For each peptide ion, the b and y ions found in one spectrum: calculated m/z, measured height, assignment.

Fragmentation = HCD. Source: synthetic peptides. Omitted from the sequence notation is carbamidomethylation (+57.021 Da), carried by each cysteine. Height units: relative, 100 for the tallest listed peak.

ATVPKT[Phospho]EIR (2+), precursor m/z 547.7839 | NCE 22
173.092 : 5 b2
175.119 : 7 y1
272.160 : 3 b3
288.203 : 14 y2
412.207 : 100 y6²⁺
417.246 : 5 y3
461.742 : 28 y7²⁺
512.265 : 3 y8²⁺
598.260 : 2 y4
807.365 : 7 b7
823.407 : 65 y6
920.449 : 4 b8
922.476 : 3 y7

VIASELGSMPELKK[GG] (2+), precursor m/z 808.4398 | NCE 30
213.160 : 50 b2
261.156 : 19 y1
284.197 : 21 b3
371.229 : 6 b4
389.251 : 30 y2
500.271 : 23 b5
502.335 : 20 y3
613.356 : 9 b6
666.845 : 5 y11²⁺
670.377 : 5 b7
702.364 : 5 y12²⁺
728.430 : 100 y5
859.471 : 20 y6
946.503 : 28 y7
985.502 : 7 b10
1003.524 : 95 y8
1116.608 : 38 y9
1245.651 : 10 y10
1332.683 : 21 y11
1403.720 : 25 y12

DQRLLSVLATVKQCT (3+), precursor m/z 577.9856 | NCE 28
120.066 : 22 y1
280.096 : 7 y2
313.685 : 1 b5²⁺
318.163 : 2 y5²⁺
357.201 : 10 b6²⁺
368.687 : 8 y6²⁺
400.194 : 1 b3
404.205 : 4 y7²⁺
406.735 : 20 b7²⁺
408.155 : 7 y3
460.747 : 4 y8²⁺
463.277 : 27 b8²⁺
498.795 : 13 b9²⁺
513.278 : 3 b4
536.250 : 36 y4
549.319 : 7 b10²⁺
626.362 : 10 b5
635.318 : 29 y5
713.394 : 26 b6
726.930 : 10 b13²⁺
736.366 : 55 y6
806.946 : 12 b14²⁺
807.403 : 59 y7
812.462 : 100 b7
920.487 : 11 y8
925.547 : 28 b8
996.584 : 10 b9
1097.631 : 2 b10
1196.700 : 3 b11

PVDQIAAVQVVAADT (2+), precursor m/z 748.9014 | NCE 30
120.066 : 17 y1
197.128 : 15 b2
235.092 : 47 y2
306.130 : 7 y3
312.155 : 20 b3
377.167 : 14 y4
440.214 : 48 b4
476.235 : 11 y5
553.298 : 48 b5
575.304 : 9 y6
624.335 : 41 b6
695.372 : 78 b7
703.362 : 6 y7
794.441 : 52 b8
922.499 : 100 b9
1021.568 : 59 b10